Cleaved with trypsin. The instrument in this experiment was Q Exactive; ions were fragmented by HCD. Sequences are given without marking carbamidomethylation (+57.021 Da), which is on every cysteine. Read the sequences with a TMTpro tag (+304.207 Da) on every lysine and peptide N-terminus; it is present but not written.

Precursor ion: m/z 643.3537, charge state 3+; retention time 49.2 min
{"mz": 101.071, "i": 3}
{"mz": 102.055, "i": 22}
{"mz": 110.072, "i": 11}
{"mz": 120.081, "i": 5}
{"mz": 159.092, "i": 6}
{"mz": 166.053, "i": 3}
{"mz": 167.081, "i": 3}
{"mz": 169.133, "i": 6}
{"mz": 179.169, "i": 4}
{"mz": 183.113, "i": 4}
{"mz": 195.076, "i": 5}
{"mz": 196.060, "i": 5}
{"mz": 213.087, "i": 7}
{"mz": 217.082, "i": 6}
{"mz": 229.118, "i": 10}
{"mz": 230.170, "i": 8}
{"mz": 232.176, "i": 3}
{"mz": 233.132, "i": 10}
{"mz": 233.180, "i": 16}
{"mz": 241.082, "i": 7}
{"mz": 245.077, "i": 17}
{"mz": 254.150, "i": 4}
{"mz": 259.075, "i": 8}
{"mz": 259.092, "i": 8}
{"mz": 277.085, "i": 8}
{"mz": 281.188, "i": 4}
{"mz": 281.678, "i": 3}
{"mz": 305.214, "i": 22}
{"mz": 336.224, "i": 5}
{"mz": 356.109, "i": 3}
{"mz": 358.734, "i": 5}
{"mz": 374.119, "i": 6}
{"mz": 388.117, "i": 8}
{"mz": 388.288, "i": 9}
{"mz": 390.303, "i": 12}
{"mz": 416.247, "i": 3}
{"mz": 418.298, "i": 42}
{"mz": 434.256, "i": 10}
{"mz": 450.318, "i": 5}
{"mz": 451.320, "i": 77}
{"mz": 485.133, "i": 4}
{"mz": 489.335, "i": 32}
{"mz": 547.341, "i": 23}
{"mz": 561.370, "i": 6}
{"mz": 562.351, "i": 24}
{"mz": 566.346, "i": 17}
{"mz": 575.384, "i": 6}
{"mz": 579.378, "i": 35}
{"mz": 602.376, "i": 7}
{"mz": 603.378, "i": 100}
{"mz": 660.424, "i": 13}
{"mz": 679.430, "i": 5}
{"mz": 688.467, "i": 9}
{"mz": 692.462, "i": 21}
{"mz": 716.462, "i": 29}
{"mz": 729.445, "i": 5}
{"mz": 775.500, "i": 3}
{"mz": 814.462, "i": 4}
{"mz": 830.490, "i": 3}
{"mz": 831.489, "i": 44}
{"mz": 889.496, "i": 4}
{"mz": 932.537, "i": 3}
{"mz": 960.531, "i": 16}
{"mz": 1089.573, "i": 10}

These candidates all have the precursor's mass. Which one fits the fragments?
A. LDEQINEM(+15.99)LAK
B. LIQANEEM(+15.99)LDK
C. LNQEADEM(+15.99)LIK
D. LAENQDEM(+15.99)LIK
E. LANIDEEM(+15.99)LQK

Final answer: E, LANIDEEM(+15.99)LQK. Matched b and y ions by option: 2 for A, 4 for B, 2 for C, 3 for D and 10 for E.

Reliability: 90%
Annotation:
- y1, 451.320
- y2, 579.378
- y3, 692.462
- b1, 418.298
- b2, 489.335
- b3, 603.378
- b4, 716.462
- b5, 831.489
- b6, 960.531
- b7, 1089.573
- y2-H2O, 561.370
- y2-NH3, 562.351
- y2-NH3²⁺, 281.678
- y4-CH4SO, 775.500
- b5-NH3, 814.462
- a1, 390.303
- a3, 575.384
- a4, 688.467
- a6, 932.537
- int. DE-CO, 217.082
- int. ID, 229.118
- int. EE-H2O, 241.082
- int. DE, 245.077
- int. EM(+15.99)-H2O, 259.075
- int. EE, 259.092
- int. EM(+15.99), 277.085
- int. DEE-H2O, 356.109
- int. DEE, 374.119
- imm. Q, 101.071
- imm. E, 102.055
- intact tag, 305.214